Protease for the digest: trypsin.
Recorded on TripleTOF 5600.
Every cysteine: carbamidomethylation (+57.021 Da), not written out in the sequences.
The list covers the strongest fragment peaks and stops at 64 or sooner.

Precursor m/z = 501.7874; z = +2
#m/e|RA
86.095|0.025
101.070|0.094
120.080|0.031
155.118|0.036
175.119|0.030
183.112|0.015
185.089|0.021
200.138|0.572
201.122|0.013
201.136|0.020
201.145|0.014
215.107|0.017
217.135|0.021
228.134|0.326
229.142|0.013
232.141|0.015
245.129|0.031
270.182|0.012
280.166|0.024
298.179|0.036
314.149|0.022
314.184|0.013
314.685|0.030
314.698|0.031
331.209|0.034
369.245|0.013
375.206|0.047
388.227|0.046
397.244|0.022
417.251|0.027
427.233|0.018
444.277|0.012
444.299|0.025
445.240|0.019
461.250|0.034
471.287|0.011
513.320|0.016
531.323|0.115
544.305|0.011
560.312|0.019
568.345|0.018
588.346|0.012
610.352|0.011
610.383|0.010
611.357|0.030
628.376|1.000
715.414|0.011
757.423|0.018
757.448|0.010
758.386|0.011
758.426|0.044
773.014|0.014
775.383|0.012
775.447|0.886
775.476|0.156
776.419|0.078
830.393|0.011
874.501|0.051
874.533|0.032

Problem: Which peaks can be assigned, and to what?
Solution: {"y1+": 175.12, "y4+": 461.25, "y5+": 560.31, "y7+": 775.45, "y7++": 388.23, "y8+": 874.50, "b2+": 228.13, "y7-H2O+": 757.42, "y7-NH3+": 758.43, "b6-H2O++": 298.18, "a1+": 101.07, "a2+": 200.14}

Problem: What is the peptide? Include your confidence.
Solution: QVSKVASQR
Est. probability: 90%

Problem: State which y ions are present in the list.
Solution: y1, y4, y5, y7 and y8.

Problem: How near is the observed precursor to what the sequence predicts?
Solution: Taking 501.7882 as the calculated m/z, the error equals -1.5 ppm.

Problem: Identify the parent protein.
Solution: PH domain leucine-rich repeat-containing protein phosphatase 1 (PHLPP1, O60346), residues 630 to 638.